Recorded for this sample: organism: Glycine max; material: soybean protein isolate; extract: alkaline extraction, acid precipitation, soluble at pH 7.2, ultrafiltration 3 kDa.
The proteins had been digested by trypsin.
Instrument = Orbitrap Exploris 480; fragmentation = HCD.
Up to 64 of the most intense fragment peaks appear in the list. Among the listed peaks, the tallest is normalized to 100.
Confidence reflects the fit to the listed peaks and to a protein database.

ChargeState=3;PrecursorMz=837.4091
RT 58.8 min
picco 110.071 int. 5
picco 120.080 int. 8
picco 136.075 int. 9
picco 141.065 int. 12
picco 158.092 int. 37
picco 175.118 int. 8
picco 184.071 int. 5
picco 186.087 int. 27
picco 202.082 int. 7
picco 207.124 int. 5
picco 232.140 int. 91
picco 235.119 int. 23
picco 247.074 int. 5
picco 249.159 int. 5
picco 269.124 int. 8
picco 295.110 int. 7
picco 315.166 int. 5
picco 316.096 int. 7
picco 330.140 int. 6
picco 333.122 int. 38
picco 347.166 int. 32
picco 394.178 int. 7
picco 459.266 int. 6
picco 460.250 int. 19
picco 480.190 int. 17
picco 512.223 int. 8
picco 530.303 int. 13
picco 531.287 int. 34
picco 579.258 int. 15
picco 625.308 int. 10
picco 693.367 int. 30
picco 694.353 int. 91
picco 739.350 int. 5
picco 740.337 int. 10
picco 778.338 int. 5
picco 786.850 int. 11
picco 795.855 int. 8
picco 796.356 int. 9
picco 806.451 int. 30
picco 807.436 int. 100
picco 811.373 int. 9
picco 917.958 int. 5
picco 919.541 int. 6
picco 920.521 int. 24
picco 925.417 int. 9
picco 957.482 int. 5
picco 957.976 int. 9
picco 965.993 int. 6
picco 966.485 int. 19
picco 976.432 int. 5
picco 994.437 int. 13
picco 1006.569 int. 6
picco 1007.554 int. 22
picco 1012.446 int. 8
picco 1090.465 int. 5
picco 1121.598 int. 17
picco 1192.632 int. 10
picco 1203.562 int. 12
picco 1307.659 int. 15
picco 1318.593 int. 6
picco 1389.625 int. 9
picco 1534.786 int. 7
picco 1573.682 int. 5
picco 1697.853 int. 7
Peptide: NAM(ox)FVPHYNLN(deam)ANSIIYALN(deam)GR
Certainty: 99%
Mods: oxidation on M3, deamidation on N11 and deamidation on N20
Formula: C112H168N30O34S
Cleavages seen: 20 of 21
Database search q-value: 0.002
Order taken from the database: N1-A2
Annotated peaks: y1 175.118, y2 232.140, y3 347.166, y4 460.250, y5 531.287, y6 694.353, y7 807.436, y8 920.521, y9 1007.554, y10 1121.598, y11 1192.632, y12 1307.659, y14 1534.786, y15 1697.853, y16++ 917.958, y17++ 966.485, b2 186.087, b3 333.122, b4 480.190, b5 579.258, b8 976.432, b9 1090.465, b10 1203.562, b11 1318.593, b12 1389.625, b14++ 795.855, y3-NH3 330.140, y17-H2O++ 957.482, y17-NH3++ 957.976, b3-CH4SO 269.124, b3-NH3 316.096, b14-NH3 1573.682, b14-H2O++ 786.850, a2 158.092, internal NS-H2O 184.071, internal NS 202.082, internal PH-CO 207.124, internal PH 235.119, internal M(ox)F 295.110, internal NSI 315.166, internal M(ox)FV 394.178, internal PHYN 512.223, internal PHYNL 625.308, internal PHYNLN(deam) 740.337, imm. H 110.071, imm. F 120.080, imm. Y 136.075, b14++ M+1 796.356